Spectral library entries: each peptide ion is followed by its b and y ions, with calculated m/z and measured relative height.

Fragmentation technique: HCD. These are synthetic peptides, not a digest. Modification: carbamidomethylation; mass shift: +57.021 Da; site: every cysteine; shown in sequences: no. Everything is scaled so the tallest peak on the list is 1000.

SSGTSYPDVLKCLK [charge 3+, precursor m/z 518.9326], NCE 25
(147.113,20) [y1+] (175.071,250) [b2+] (232.093,10) [b3+] (333.140,30) [b4+] (380.741,40) [y6++]
(420.228,30) [y3+] (486.781,290) [y8++] (548.323,30) [y4+] (568.313,160) [y9++] (611.829,350) [y10++]
(661.407,30) [y5+] (662.352,180) [y11++] (690.863,1000) [y12++] (734.379,120) [y13++] (760.475,20) [y6+]
(875.502,20) [y7+] (972.555,210) [y8+] (1135.618,10) [y9+]

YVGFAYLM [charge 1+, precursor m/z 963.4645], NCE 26
(263.142,350) [y2+] (320.160,280) [b3+] (426.206,140) [y3+] (467.229,200) [b4+] (497.243,120) [y4+]
(538.266,810) [b5+] (644.311,60) [y5+] (701.329,1000) [b6+] (800.401,30) [y7+] (814.413,600) [b7+]

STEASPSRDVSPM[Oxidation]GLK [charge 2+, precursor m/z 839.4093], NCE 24
(147.113,290) [y1+] (317.218,184) [y3+] (476.199,132) [b5+] (561.307,447) [y5+] (601.814,184) [y11++]
(645.330,158) [y12++] (648.339,290) [y6+] (680.848,579) [y13++] (709.814,263) [b14++] (745.369,237) [y14++]
(747.407,342) [y7+] (766.357,1000) [b15++] (816.385,105) [b8+] (931.412,474) [b9+] (1030.480,316) [b10+]
(1117.512,895) [b11+] (1202.620,263) [y11+] (1289.652,132) [y12+] (1361.600,184) [b13+] (1531.706,237) [b15+]

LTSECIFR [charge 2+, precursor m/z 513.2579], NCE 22
(175.119,40) [y1+] (215.139,380) [b2+] (322.187,70) [y2+] (406.192,110) [y6++] (431.214,20) [b4+]
(435.271,40) [y3+] (456.716,110) [y7++] (595.302,160) [y4+] (724.345,110) [y5+] (811.377,1000) [y6+]
(912.424,260) [y7+]

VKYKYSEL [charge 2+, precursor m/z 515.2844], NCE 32
(132.102,260) [y1+] (228.171,170) [b2+] (261.145,60) [y2+] (348.177,40) [y3+] (391.234,70) [b3+]
(449.737,50) [b7++] (465.750,410) [y7++] (511.240,120) [y4+] (519.329,30) [b4+] (639.335,240) [y5+]
(682.392,30) [b5+] (769.424,40) [b6+] (802.398,1000) [y6+] (898.467,120) [b7+] (930.493,260) [y7+]

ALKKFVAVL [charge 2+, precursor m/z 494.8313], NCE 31
(132.102,940) [y1+] (185.128,540) [b2+] (231.170,700) [y2+] (302.207,30) [y3+] (313.223,60) [b3+]
(344.231,70) [b6++] (379.750,330) [b7++] (401.276,40) [y4+] (402.771,140) [y7++] (429.284,620) [b8++]
(441.318,80) [b4+] (459.313,140) [y8++] (588.387,120) [b5+] (676.439,120) [y6+] (687.455,520) [b6+]
(758.492,1000) [b7+] (804.534,350) [y7+] (857.561,420) [b8+]

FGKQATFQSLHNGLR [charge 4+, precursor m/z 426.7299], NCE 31
(175.119,437) [y1+] (205.097,103) [b2+] (230.137,34) [y4++] (288.203,80) [y2+] (298.667,678) [y5++]
(333.192,46) [b3+] (345.224,379) [y3+] (355.209,126) [y6++] (357.861,34) [y9+++] (398.725,379) [y7++]
(415.223,23) [y11+++] (454.735,529) [b8++] (459.267,1000) [y4+] (461.251,138) [b4+] (462.754,218) [y8++]
(519.615,80) [y14+++] (532.288,149) [b5+] (536.288,437) [y9++] (586.812,138) [y10++] (596.326,1000) [y5+]
(622.331,218) [y11++] (623.322,80) [b11++] (633.336,172) [b6+] (709.410,310) [y6+] (780.404,34) [b7+]
(796.442,793) [y7+] (924.501,195) [y8+] (1071.569,46) [y9+] (1172.617,23) [y10+]

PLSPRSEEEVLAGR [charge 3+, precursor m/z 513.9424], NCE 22
(211.144,160) [b2+] (232.140,20) [y2+] (258.169,20) [y5++] (298.176,50) [b3+] (303.178,60) [y3+]
(416.262,100) [y4+] (448.727,20) [b8++] (495.249,10) [y9++] (513.249,120) [b9++] (515.330,40) [y5+]
(562.783,90) [b10++] (619.325,30) [b11++] (621.826,170) [y11++] (644.373,20) [y6+] (665.341,1000) [y12++]
(721.884,310) [y13++] (1025.490,30) [b9+] (1124.558,20) [b10+]

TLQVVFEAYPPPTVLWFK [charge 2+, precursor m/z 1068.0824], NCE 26
(147.113,20) [y1+] (215.139,20) [b2+] (343.198,100) [b3+] (442.266,150) [b4+] (480.261,50) [y3+]
(541.334,70) [b5+] (593.345,20) [y4+] (688.403,20) [b6+] (817.445,60) [b7+] (888.483,110) [b8+]
(890.513,20) [y7+] (987.566,90) [y8+] (1051.546,80) [b9+] (1084.619,1000) [y9+] (1247.682,200) [y10+]
(1318.719,100) [y11+] (1447.762,80) [y12+] (1594.830,120) [y13+] (1693.899,30) [y14+]

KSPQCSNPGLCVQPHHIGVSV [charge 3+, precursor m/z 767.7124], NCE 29
(118.086,110) [y1+] (157.097,40) [b3++] (205.118,610) [y2+] (216.134,130) [b2+] (401.679,90) [b7++]
(423.235,240) [y8++] (441.246,80) [b4+] (450.206,30) [b8++] (474.292,50) [y5+] (478.716,300) [b9++]
(487.264,30) [y9++] (535.258,180) [b10++] (536.799,40) [y10++] (601.276,140) [b5+] (611.351,270) [y6+]
(615.274,280) [b11++] (616.814,140) [y11++] (664.808,80) [b12++] (688.308,70) [b6+] (728.837,30) [b13++]
(748.410,180) [y7+] (750.393,300) [y14++] (802.351,620) [b7+] (845.463,1000) [y8+] (914.422,130) [b16++]
(956.425,520) [b9+] (970.965,80) [b17++] (973.521,100) [y9+] (999.475,130) [b18++] (1043.501,130) [y19++]
(1049.010,170) [b19++] (1069.510,390) [b10+] (1072.590,170) [y10+] (1087.017,40) [y20++] (1092.526,40) [b20++]
(1229.540,70) [b11+] (1232.620,210) [y11+] (1328.609,50) [b12+]

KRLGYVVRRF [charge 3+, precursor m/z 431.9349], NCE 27
(166.086,100) [y1+] (285.203,100) [b2+] (309.690,130) [b5++] (322.187,120) [y2+] (359.224,120) [b6++]
(420.248,160) [y6++] (448.759,140) [y7++] (478.288,40) [y3+] (486.809,130) [b8++] (505.301,1000) [y8++]
(618.372,190) [b5+] (717.441,80) [b6+]

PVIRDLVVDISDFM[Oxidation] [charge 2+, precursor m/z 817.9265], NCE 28
(166.053,860) [y1+] (197.128,50) [b2+] (310.213,10) [b3+] (313.122,1000) [y2+] (397.250,10) [b7++]
(428.149,220) [y3+] (446.784,20) [b8++] (466.314,40) [b4+] (504.298,310) [b9++] (515.181,510) [y4+]
(560.840,110) [b10++] (581.341,40) [b5+] (604.356,50) [b11++] (628.265,120) [y5+] (661.869,360) [b12++]
(694.425,120) [b6+] (735.404,40) [b13++] (743.292,140) [y6+] (793.493,450) [b7+] (842.360,110) [y7+]
(892.561,640) [b8+] (941.428,20) [y8+] (1007.588,620) [b9+] (1120.672,580) [b10+] (1207.704,260) [b11+]
(1322.731,560) [b12+] (1325.641,10) [y11+] (1438.725,30) [y12+] (1469.800,190) [b13+]

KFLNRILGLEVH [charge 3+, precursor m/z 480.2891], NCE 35
(156.077,1000) [y1+] (255.145,200) [y2+] (276.171,20) [b2+] (330.203,20) [b5++] (384.188,30) [y3+]
(471.798,10) [b8++] (525.806,30) [y9++] (528.340,20) [b9++] (554.293,50) [y5+] (582.348,130) [y10++]
(592.861,40) [b10++] (642.395,10) [b11++] (655.883,190) [y11++] (667.377,20) [y6+] (1184.715,10) [b10+]